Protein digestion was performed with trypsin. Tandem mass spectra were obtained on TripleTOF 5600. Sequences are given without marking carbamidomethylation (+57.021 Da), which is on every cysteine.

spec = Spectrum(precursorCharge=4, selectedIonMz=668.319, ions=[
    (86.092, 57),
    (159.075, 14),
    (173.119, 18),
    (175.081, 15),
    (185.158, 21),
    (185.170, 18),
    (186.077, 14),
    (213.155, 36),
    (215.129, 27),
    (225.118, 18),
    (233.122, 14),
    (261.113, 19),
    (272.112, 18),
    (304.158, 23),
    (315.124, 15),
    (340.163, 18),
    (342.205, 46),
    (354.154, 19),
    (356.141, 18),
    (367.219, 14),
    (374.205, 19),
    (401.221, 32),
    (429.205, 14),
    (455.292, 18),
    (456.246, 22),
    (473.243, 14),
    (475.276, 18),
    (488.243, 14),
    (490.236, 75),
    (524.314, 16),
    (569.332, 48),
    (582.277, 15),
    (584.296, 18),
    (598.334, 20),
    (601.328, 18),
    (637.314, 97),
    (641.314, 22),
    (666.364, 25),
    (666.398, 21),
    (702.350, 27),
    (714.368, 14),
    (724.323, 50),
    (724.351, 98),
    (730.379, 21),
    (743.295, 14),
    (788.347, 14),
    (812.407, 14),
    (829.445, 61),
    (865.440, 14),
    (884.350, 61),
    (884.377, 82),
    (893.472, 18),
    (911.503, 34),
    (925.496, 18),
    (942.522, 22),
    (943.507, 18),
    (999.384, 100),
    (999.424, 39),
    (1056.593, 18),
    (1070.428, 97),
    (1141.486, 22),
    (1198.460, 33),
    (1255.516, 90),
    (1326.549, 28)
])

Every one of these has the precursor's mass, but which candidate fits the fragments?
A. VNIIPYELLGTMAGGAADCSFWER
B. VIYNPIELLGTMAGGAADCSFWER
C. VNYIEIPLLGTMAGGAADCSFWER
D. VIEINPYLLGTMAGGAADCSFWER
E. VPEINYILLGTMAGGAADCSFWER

Candidate D. Matched b and y fragment ions: 12 for A, 12 for B, 12 for C, 15 for D and 12 for E.

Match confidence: high
Annotated peaks:
159.08	internal GT
304.16	y2
342.21	b3
354.15	y5-NH3++
374.21	internal PYL
455.29	b4
490.24	y3
569.33	b5
637.31	y4
724.35	y5
812.41	b7-NH3
829.45	b7
884.38	y6
925.50	b8-NH3
942.52	b8
999.38	y7
1070.43	y8
1141.49	y9
1255.52	y11
1326.55	y12